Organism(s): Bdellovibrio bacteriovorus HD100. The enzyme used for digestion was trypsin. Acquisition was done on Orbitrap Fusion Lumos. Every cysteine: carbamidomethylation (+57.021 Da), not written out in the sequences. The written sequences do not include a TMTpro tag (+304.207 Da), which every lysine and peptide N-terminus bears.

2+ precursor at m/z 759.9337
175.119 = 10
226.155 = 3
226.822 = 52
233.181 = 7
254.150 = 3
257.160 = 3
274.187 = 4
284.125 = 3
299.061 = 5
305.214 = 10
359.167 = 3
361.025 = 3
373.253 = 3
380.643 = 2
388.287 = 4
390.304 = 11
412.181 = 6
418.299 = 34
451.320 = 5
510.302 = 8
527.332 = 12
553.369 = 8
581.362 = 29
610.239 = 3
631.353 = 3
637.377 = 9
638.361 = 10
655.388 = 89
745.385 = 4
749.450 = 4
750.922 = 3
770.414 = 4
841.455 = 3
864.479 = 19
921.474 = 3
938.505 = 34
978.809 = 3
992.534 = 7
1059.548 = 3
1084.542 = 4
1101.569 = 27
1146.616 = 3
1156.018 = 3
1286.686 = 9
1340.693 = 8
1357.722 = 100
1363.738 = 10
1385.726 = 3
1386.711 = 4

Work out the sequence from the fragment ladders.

Since the precursor at m/z 759.9337 has charge 2+, its neutral mass is 1517.853 Da.

The y ions, taken from the C-terminus, build up from water plus a proton (19.018):
y1 175.119: +156.101 = R
y2 274.187: +99.068 = V
y3 373.253: +99.066 = V
y5 527.332: +154.079 = a gap consistent with G + P
y6 655.388: +128.056 = Q
y7 770.414: +115.026 = D
y8 841.455: +71.041 = A
y9 938.505: +97.050 = P
y10 1101.569: +163.064 = Y
The last y ion falls 417.29 short of MH+, which corresponds to L/I with the terminal +304.21

From a start of one proton (1.007), the b ions read from the N-terminal end:
b1 418.299: +417.292 = L/I with the terminal +304.21
b2 581.362: +163.063 = Y
b4 749.450: +168.088 = a gap consistent with A + P
b5 864.479: +115.029 = D
b6 992.534: +128.055 = Q
b8 1146.616: +154.082 = a gap consistent with G + P
Step from the last b ion to MH+ less water: 354.23 = a gap, not read here

Combined: LYPADQ{154.082}VVR. These steps give only the mass of each gap. I and L are not distinguished.

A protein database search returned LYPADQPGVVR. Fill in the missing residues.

The gap of 154.082 is PG, calculated 154.074.
Peptide mass: 1517.853 Da (calculated).

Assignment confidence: 0.99
Peaks accounted for: 175.119 (y1), 254.150 (int PGV), 257.160 (y2-NH3), 274.187 (y2), 284.125 (int PAD), 305.214 (tag ion), 373.253 (y3), 390.304 (a1), 412.181 (int PADQ), 418.299 (b1), 510.302 (y5-NH3), 527.332 (y5), 553.369 (a2), 581.362 (b2), 638.361 (y6-NH3), 655.388 (y6), 749.450 (b4), 750.922 (parent-H2O²⁺), 770.414 (y7), 841.455 (y8), 864.479 (b5), 921.474 (y9-NH3), 938.505 (y9), 992.534 (b6), 1084.542 (y10-NH3), 1101.569 (y10), 1146.616 (b8)